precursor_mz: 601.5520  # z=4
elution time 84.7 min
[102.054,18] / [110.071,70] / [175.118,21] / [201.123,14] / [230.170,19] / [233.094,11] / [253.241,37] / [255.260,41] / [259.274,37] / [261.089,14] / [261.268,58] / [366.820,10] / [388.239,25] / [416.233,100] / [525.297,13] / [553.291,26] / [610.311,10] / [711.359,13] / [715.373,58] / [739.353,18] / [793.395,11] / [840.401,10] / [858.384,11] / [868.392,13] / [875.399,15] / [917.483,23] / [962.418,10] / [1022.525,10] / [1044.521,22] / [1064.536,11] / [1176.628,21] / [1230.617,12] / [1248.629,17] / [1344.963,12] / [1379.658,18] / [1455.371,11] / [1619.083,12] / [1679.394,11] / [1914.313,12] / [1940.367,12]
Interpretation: (+229.16)-GEHGEEMEVELEESGK(+229.16)R
ID confidence: highly likely
Lower-ranked matches: none
Mods: a TMT 6/10/11-plex tag on the N-terminus and a TMT 6/10/11-plex tag on K16
Formula: C94[13C]8H165N25[15N]2O37S
Theoretical neutral mass: 2402.1789 Da
Backbone bonds with an ion: 7 of 16
Observed mass: 2402.179 Da
Fragment annotation: 102.05 [imm E], 110.07 [imm H], 175.12 [y1], 230.17 [whole tag], 388.24 [a2], 416.23 [b2], 525.30 [a3], 553.29 [b3], 610.31 [b4], 711.36 [a5], 739.35 [b5], 840.40 [a6], 868.39 [b6], 917.48 [y6-NH3], 1176.63 [y8]

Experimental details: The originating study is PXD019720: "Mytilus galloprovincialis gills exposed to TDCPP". Sample: Mytilus galloprovincialis. Sample details: run type: fraction series; material: gills; mixed conditions: control, solvent control (acetone) and TDCPP 10 µg/L at 7 and 28 days; extract: high pH reversed-phase peptide fraction; fraction: fraction 1. Enzyme: trypsin. Note that the instrument was LTQ Orbitrap Elite.